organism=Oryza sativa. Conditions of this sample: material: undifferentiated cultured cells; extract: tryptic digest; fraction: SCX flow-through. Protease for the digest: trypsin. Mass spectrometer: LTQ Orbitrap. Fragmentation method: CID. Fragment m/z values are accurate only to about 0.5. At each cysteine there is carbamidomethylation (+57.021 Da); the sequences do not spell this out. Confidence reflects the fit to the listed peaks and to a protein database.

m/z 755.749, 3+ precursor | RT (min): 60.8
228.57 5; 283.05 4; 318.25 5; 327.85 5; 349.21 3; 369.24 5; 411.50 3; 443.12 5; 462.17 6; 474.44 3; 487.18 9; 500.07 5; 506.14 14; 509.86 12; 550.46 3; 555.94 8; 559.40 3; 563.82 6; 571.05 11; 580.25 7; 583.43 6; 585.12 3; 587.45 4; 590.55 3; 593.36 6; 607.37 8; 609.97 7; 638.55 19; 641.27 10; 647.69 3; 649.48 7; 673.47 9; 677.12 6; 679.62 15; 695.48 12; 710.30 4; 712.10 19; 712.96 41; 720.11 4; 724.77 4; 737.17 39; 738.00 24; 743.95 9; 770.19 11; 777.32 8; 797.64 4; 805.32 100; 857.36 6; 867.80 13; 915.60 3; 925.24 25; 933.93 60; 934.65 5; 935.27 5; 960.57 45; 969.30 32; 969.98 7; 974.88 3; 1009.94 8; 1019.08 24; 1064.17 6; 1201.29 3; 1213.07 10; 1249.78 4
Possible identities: {"DLVAGTVGGAANLIVGHPFDTIK": "90%"}
Elemental formula: C102H165N27O31 | Theoretical neutral mass: 2264.2165 Da | Cleavages seen: 8 of 22 | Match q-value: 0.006 | Species: Oryza sativa | Neutral mass: 2264.225 Da
Ions assigned: y10(2+) 563.82, b7-H2O 638.55, b8-H2O 695.48, y13(2+) 712.96, b9 770.19, y16(2+) 805.32, y7 857.36, y19-H2O(2+) 925.24, y19(2+) 933.93, y20-H2O(2+) 960.57, y20(2+) 969.30, y21(2+) 1019.08